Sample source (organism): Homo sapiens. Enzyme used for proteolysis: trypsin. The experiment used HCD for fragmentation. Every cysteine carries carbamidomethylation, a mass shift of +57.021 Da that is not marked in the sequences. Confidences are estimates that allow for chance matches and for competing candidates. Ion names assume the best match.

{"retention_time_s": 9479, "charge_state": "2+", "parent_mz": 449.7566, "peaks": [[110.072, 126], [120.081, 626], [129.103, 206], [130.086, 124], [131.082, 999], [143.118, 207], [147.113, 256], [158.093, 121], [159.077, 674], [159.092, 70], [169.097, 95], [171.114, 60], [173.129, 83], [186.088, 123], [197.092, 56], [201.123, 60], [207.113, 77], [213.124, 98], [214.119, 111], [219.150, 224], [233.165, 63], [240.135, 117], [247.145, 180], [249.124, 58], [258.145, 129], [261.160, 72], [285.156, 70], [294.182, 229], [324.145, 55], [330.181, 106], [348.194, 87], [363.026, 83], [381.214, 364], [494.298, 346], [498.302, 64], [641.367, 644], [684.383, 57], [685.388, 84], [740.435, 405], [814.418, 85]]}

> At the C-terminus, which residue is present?
Lysine [K].

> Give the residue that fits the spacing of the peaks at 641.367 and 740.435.
The residue matching the gap of 99.068 is valine (V), residue mass 99.068.

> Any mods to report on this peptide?
No, there is none to report.

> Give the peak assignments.
- y1, 147.113
- y2, 294.182
- y3, 381.214
- y4, 494.298
- y5, 641.367
- y6, 740.435
- b2, 159.077
- b3, 258.145
- y1-18, 129.103
- y1-17, 130.086
- b3-18, 240.135
- a2, 131.082
- int(AV-28), 143.118
- int(AV), 171.114
- int(LS-28), 173.129
- int(LS), 201.123
- int(VF-28), 219.150
- int(FL-28), 233.165
- int(VF), 247.145
- int(FL), 261.160
- int(FLS-18), 330.181
- int(FLS), 348.194
- imm. F, 120.081

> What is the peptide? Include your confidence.
SAVFLSFK
Conf.: 0.99
Alternative assignments: none

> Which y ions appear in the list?
y1, y2, y3, y4, y5 and y6.

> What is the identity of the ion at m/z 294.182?
m/z 294.182 is identified as y2, representing the last 2 residues (FK), charge 1+.

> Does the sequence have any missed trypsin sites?
It has none.

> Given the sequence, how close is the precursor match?
The expected m/z is 449.7553, making the error +2.9 ppm.